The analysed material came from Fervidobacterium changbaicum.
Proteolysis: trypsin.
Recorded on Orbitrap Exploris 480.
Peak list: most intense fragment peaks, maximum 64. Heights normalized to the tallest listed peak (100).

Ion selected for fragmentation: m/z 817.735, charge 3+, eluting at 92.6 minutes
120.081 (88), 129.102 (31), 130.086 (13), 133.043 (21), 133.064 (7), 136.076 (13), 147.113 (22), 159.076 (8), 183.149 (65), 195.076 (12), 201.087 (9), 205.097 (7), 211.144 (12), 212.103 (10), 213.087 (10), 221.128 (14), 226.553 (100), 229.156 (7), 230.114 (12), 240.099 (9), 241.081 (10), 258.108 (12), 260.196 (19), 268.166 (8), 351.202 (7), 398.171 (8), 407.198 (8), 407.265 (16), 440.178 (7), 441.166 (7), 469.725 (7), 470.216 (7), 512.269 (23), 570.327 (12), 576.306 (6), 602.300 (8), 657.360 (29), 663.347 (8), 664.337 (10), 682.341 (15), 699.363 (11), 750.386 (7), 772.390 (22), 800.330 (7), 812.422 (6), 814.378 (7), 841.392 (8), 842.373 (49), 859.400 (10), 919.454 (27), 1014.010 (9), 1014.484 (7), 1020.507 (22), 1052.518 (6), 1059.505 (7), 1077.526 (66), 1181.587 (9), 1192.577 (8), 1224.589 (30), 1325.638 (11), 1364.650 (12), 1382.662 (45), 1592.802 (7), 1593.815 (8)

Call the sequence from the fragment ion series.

Charge 3+ and m/z 817.735 put the neutral mass of the precursor at 2450.183 Da.

We read the y series from the C-terminus, starting from water plus a proton (19.018):
y1 147.113: +128.095 = K
y2 260.196: +113.083 = L/I
y3 407.265: +147.069 = F
y4 570.327: +163.062 = Y
y5 657.360: +87.033 = S
y6 772.390: +115.030 = D
y7 919.454: +147.064 = F
y8 1020.507: +101.053 = T
y9 1077.526: +57.019 = G
y10 1224.589: +147.063 = F
y11 1325.638: +101.049 = T
y12 1382.662: +57.024 = G
y14 1592.802: +210.140 = a gap that fits L/I + P (order open)
The gap from the last y ion to the whole peptide (MH+) is 858.39, which corresponds to an unresolved gap

From a start of one proton (1.007), the b ions read from the N-terminal end:
b2 258.108: +257.101 = a gap that fits A + W, or C(+57.02) + P, or E + Q (order open)
b(n) 699.363: +441.255 = an unresolved gap
b(n) 859.400: +160.037 = C(+57.02)

Putting the steps together: [257.101][441.255]C[+57.0215][210.140]GTFGTFDSYFLK. This is not a full sequence. L = Leu or Ile.

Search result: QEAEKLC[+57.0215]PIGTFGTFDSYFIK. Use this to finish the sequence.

257.101: QE, 257.101 by calculation
441.255: AEKL, 441.259 by calculation
210.140: PI, 210.137 by calculation
The peptide's calculated mass is 2450.183 Da.

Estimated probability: 99%
What each peak is: immonium F at 120.081, y1-H2O at 129.102, y1-NH3 at 130.086, immonium C(cam) at 133.043, immonium Y at 136.076, y1 at 147.113, int(GT) at 159.076, int(PI-CO) at 183.149, int(EA) at 201.087, int(FG) at 205.097, int(PI) at 211.144, a2 at 230.114, b2-H2O at 240.099, b2-NH3 at 241.081, b2 at 258.108, y2 at 260.196, int(PIG) at 268.166, int(SYF) at 398.171, y3 at 407.265, b4-H2O at 440.178, b4-NH3 at 441.166, b8-H2O 2+ at 469.725, b8-NH3 2+ at 470.216, y4 at 570.327, y5 at 657.360, b6-NH3 at 682.341, b6 at 699.363, y6 at 772.390, b7-H2O at 841.392, b7-NH3 at 842.373, b7 at 859.400, y7 at 919.454, y8 at 1020.507, b9-NH3 at 1052.518, y9-H2O at 1059.505, y9 at 1077.526, y10 at 1224.589, y11 at 1325.638, y12-H2O at 1364.650, y12 at 1382.662, y14 at 1592.802, y14 iso1 at 1593.815